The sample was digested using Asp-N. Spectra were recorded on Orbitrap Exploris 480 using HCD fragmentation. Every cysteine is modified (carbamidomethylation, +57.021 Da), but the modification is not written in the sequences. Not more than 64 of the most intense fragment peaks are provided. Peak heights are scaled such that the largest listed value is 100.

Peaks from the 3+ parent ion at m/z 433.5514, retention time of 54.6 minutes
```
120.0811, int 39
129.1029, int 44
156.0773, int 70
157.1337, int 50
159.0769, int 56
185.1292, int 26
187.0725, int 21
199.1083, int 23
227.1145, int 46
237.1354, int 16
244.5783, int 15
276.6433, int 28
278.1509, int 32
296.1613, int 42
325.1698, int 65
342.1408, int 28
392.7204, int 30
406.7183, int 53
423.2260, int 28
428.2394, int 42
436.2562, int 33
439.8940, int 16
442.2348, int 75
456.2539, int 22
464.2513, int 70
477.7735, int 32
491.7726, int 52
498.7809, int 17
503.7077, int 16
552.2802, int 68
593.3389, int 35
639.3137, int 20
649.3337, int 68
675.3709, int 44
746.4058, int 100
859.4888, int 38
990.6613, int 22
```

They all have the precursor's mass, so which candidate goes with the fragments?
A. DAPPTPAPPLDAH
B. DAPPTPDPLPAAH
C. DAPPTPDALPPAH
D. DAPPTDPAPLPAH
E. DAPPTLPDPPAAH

A - DAPPTPAPPLDAH. How many b and y ions does each candidate match? 8 for A, 3 for B, 3 for C, 3 for D and 3 for E.

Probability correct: 0.99
Interpreted peaks: 156.0773 [y1], 159.0769 [a2], 187.0725 [b2], 227.1145 [y2], 276.6433 [y5 2+], 278.1509 [internal PPT-H2O], 296.1613 [internal PPT], 325.1698 [y6 2+], 342.1408 [y3], 423.2260 [internal PPLD], 464.2513 [internal PPTPA], 552.2802 [y5], 649.3337 [y6]